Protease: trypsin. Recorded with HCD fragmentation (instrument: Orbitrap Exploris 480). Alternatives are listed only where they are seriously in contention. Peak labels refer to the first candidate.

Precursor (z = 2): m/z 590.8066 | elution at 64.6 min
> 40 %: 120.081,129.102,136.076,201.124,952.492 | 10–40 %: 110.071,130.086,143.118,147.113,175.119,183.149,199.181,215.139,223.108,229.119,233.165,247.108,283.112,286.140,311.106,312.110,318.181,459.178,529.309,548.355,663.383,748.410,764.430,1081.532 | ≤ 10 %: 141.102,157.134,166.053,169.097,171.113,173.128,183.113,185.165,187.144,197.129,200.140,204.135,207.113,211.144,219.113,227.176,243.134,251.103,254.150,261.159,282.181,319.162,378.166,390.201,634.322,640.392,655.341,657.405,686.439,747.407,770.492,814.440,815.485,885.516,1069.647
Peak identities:
m/z 175.12: y1 +R
m/z 548.36: y4 +FLI
m/z 663.38: y5 +D
m/z 764.43: y6 +T
m/z 952.49: y8 +GM
m/z 1081.53: y9 +E
m/z 229.12: b2 +VE
m/z 286.14: b3 +G
m/z 747.41: y6-17
m/z 201.12: a2
m/z 120.08: F immonium
Putative peptide: VEGMTDFLIR - confident
PTMs: none; Elemental formula: C52H85N13O16S; Backbone bonds with an ion: 7 of 9; Residues whose order the peaks leave open: F7-I9